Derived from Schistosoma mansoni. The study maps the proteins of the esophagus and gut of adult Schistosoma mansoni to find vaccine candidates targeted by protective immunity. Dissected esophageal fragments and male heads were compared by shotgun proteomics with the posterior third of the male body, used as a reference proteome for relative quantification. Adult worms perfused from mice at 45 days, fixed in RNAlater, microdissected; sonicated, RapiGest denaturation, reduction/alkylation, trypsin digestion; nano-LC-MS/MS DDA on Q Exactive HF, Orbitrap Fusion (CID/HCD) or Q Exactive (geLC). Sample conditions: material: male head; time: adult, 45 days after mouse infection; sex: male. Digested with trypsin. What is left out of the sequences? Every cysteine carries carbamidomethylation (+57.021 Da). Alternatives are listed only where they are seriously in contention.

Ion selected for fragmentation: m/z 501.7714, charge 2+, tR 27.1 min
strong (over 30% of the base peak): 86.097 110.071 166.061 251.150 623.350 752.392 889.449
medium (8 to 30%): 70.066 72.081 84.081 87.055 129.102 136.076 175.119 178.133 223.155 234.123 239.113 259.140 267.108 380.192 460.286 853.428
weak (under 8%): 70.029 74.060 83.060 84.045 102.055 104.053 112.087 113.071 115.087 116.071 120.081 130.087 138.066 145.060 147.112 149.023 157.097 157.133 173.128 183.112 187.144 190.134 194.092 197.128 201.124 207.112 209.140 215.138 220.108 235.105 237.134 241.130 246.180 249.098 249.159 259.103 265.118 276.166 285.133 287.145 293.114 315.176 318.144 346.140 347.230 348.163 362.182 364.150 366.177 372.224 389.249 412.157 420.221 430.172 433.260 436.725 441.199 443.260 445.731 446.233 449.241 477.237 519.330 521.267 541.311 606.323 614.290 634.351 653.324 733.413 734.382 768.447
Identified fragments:
immonium T: 74.060
immonium E-18: 84.045
immonium L/I: 86.097
immonium E: 102.055
immonium H: 110.071
immonium R-17: 112.087
immonium Y: 136.076
y1: 175.119
int(LT-28): 187.144
int(LT-18): 197.128
int(YA-28): 207.112
int(LT): 215.138
a2: 223.155
int(YA): 235.105
int(HE-28): 239.113
int(HE-18): 249.098
b2: 251.150
y2-17: 259.140
int(EY-28): 265.118
int(HE): 267.108
y2: 276.166
int(EY): 293.114
int(EYA-18): 346.140
b3-18: 362.182
int(EYA): 364.150
y3-17: 372.224
b3: 380.192
y3: 389.249
int(HEY): 430.172
y4-17: 443.260
int(YALT): 449.241
y4: 460.286
y5-17: 606.323
b5: 614.290
y5: 623.350
y6-18: 734.382
y6: 752.392
y7: 889.449
Top hit: IHEYALTR
How sure: firm, 99%
Other contenders: -
Modifications: none
Formula: C45H71N13O13
Precursor error: -1.2 ppm
From protein: Putative aquaporin-3 (G4V740)
Order not fixed by the main ion series: none